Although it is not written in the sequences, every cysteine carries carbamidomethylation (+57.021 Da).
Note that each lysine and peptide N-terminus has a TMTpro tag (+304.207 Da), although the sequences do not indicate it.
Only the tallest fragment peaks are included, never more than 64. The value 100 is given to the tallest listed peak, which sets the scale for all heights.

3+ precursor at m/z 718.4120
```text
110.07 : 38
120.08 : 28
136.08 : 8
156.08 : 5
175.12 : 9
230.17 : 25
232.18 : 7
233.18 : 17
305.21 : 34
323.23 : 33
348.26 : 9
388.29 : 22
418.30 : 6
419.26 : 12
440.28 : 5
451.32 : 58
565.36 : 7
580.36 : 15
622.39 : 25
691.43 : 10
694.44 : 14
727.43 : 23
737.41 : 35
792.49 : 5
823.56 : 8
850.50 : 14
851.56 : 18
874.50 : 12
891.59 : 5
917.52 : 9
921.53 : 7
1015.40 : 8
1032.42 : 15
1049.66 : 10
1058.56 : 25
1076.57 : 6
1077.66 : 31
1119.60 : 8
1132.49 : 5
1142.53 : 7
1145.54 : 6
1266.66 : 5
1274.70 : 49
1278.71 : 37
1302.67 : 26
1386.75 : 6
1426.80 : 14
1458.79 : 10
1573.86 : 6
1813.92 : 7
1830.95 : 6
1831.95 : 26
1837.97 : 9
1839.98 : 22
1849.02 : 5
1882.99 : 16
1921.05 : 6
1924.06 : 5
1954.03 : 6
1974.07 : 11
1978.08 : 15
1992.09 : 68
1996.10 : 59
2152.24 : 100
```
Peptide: NKPEW(ox)FFEK (0.90)
PTMs: oxidation on W5
Chemical formula: C84[13C]21H156N16[15N]6O25
Monoisotopic mass: 2152.2139 Da
Error: +0.1 ppm
Explained intensity: 28%
Bond coverage: 7 of 8
From protein: Glutathione S-transferase omega-1 (Gsto1, Q9Z339)
Residues: 58-66
Protein's organism: Rattus norvegicus
Precursor neutral mass: 2152.214 Da
Residues the ladder does not order: P3-E4
Annotation:
| m/z | ion |
|---|---|
| 451.32 | y1+ |
| 580.36 | y2+ |
| 727.43 | y3+ |
| 874.50 | y4+ |
| 1076.57 | y5+ |
| 1302.67 | y7+ |
| 419.26 | b1+ |
| 851.56 | b2+ |
| 1077.66 | b4+ |
| 1426.80 | b6+ |
| 1573.86 | b7+ |
| 1058.56 | y5-H2O+ |
| 823.56 | a2+ |
| 1049.66 | a4+ |
| 120.08 | immonium F |
| 305.21 | whole tag |

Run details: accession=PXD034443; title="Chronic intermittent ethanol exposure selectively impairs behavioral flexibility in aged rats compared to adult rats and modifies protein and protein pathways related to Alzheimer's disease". Derived from Rattus norvegicus. Sample conditions: material: hippocampus; time: aged (70 weeks old at start); tmt mix: ethanol gavage and water gavage rats; fraction: 11. Proteins were subjected to digestion with trypsin. The instrument in this experiment was Q Exactive HF.